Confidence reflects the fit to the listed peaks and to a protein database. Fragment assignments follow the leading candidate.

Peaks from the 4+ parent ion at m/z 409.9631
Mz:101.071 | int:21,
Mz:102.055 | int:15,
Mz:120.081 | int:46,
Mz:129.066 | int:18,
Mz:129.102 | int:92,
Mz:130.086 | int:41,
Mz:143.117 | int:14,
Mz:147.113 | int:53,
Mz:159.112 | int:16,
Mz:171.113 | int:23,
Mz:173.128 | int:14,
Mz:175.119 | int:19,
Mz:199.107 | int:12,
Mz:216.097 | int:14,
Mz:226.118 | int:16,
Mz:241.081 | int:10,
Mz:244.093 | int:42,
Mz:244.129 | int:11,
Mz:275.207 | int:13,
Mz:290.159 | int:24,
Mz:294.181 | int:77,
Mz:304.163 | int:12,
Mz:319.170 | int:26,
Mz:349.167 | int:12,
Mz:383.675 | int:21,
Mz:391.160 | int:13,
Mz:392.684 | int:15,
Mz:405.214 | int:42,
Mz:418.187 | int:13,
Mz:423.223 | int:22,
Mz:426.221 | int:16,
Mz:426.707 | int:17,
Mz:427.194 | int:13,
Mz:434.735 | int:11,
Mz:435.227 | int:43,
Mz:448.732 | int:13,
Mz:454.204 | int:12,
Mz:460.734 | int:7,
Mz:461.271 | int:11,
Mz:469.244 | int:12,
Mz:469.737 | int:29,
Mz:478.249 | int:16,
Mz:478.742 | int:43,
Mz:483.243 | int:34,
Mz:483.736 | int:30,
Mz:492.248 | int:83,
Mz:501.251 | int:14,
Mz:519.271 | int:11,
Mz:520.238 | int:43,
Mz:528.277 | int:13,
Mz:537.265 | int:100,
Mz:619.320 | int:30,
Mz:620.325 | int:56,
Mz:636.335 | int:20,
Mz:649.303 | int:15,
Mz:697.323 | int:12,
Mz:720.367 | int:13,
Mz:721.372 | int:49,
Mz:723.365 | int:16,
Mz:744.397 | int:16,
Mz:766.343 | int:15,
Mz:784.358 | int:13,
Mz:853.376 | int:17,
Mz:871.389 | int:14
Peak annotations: 147.113 -> y1 +K | 294.181 -> y2 +F | 423.223 -> y3 +E | 537.265 -> y4 +N | 636.335 -> y5 +V | 723.365 -> y6 +S | 501.251 -> b9(2+) | 129.102 -> y1-18 | 130.086 -> y1-17 | 405.214 -> y3-18 | 520.238 -> y4-17 | 241.081 -> b2-17 | 454.204 -> b4-17 | 697.323 -> b6-17 | 349.167 -> b6-17(2+) | 784.358 -> b7-17 | 392.684 -> b7-17(2+) | 448.732 -> b8-18(2+) | 492.248 -> b9-18(2+) | 101.071 -> a1 | 216.097 -> int(NE-28) | 244.093 -> int(NE) | 244.129 -> int(KD) | 391.160 -> int(NEF) | 102.055 -> imm E | 120.081 -> imm F
Proposed sequence: QEGRKDSLSVNEFK
Estimated probability: 0.90
Precursor mass error: +1.0 ppm | Observed mass: 1635.823 Da

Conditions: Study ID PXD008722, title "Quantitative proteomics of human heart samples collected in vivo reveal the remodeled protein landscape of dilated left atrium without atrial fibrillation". The origin of the sample is Homo sapiens. Recorded for this sample: material: right atrium biopsy; clinical group: mitral valve regurgitation; fraction: 8. The digest was prepared with trypsin. Acquired on Q Exactive with HCD.